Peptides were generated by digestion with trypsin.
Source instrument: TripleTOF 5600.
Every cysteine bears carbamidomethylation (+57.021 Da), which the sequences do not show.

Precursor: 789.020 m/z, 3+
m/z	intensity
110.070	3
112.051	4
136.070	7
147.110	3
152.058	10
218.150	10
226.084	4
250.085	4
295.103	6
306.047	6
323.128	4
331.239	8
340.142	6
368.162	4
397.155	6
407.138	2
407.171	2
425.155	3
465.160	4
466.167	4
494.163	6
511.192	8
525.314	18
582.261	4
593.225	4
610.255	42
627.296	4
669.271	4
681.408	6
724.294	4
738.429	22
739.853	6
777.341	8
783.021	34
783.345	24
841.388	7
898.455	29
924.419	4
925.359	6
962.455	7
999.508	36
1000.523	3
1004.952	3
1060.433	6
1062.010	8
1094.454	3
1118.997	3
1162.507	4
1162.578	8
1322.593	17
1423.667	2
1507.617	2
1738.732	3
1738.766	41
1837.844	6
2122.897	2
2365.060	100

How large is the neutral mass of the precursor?
2364.038 Da [(m/z − 1.00728) × 3].

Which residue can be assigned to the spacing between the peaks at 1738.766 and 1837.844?
Gap: 99.078 | Match: valine (V) | Residue mass: 99.068

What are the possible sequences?
QNGGGNVGGGGSTCYTCGGVGHIAK
How sure: 0.99

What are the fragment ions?
110.07 is imm. H, 147.11 is y1, 218.15 is y2, 226.08 is b2-NH3, 331.24 is y3, 511.19 is b6-NH3, 525.31 is y5, 610.26 is b7-NH3, 627.30 is b7, 681.41 is y7, 724.29 is b9-NH3, 738.43 is y8, 783.02 is precursor-H2O+++, 783.35 is precursor-NH3+++, 841.39 is y17++, 898.46 is y9, 925.36 is b12-NH3, 999.51 is y10, 1004.95 is y21++, 1119.00 is y24++, 1162.58 is y11, 1322.59 is y12, 1423.67 is y13, 1738.77 is y18, 1837.84 is y19, 2122.90 is y23, 2365.06 is precursor

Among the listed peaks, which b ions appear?
b7.

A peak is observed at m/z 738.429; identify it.
Peak m/z 738.429 -> y8: the last 8 residues (GGVGHIAK), charge 1+.

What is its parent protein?
Cold shock domain-containing protein 3 (CSP3, Q94C69), residues 213 to 237; number of other genes with the same peptide: 1.

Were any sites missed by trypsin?
Zero.